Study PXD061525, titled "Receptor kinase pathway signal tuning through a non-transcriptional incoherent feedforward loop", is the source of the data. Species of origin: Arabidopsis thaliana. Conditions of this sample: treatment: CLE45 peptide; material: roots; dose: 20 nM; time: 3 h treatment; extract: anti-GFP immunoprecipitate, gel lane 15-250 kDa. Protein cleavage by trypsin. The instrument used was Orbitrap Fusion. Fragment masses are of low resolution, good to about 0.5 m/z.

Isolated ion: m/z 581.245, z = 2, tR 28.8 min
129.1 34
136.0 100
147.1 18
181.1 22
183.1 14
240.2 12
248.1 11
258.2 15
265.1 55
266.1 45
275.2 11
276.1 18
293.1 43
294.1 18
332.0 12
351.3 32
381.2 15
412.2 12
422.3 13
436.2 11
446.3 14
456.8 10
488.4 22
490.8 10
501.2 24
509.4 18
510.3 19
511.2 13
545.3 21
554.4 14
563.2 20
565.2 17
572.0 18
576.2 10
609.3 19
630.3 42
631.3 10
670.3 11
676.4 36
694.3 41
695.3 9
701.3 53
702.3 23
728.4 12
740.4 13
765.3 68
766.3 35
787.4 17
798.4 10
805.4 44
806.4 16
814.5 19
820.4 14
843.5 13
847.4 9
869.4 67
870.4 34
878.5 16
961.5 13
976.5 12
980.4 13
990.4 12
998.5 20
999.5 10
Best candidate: YEEMVESM(ox)K
Confidence: almost certain, 99%
Modified residues: oxidation on M8; Theoretical neutral mass: 1160.4730 Da; Matched intensity: 28%; Cleavages seen: 8 of 8; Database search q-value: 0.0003; Residues whose order the peaks leave open: none
Assignments:
  129.1 y1-H2O
  147.1 y1
  265.1 a2
  275.2 b2-H2O
  276.1 y2-H2O or b2-NH3
  293.1 b2
  294.1 y2
  381.2 y3
  510.3 y4
  609.3 y5
  740.4 y6
  869.4 y7
  870.4 y7 isotope
  980.4 y8-H2O
  998.5 y8
  999.5 y8 isotope